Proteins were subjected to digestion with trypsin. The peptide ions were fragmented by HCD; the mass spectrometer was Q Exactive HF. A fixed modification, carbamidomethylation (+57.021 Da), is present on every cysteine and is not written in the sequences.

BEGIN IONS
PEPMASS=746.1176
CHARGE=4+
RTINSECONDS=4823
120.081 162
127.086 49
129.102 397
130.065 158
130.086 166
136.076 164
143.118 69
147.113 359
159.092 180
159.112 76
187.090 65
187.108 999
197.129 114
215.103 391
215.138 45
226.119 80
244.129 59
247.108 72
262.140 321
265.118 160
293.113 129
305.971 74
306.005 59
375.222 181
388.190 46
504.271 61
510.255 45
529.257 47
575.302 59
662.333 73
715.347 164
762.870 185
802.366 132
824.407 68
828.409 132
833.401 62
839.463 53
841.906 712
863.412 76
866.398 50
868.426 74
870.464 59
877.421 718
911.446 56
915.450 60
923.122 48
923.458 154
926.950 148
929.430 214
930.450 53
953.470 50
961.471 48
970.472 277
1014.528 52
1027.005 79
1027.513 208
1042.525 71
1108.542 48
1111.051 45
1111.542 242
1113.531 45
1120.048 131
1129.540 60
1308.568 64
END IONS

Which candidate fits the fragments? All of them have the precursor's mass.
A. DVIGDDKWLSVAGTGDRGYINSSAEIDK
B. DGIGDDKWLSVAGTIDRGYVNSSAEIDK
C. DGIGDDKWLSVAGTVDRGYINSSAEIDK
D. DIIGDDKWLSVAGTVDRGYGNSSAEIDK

A, that is, DVIGDDKWLSVAGTGDRGYINSSAEIDK.

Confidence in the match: secure, 99%
Marked peaks:
y1-H2O	129.102
y1-NH3	130.086
Y immonium	136.076
y1	147.113
W immonium	159.092
a2	187.108
b2	215.103
y2-H2O	244.129
y2	262.140
y3	375.222
y4	504.271
y5	575.302
y6	662.333
y14^2	762.870
y16-NH3^2	833.401
y16^2	841.906
y8	863.412
y17-H2O^2	868.426
y17^2	877.421
y26^3	923.122
y26^3 13C	923.458
y18^2	926.950
b8	929.430
y19-H2O^2	961.471
y19^2	970.472
a9	1014.528
y20^2	1027.005
b9	1042.525
b21-NH3^2	1108.542
y21-H2O^2	1111.051
b10-H2O	1111.542
y21^2	1120.048
b10	1129.540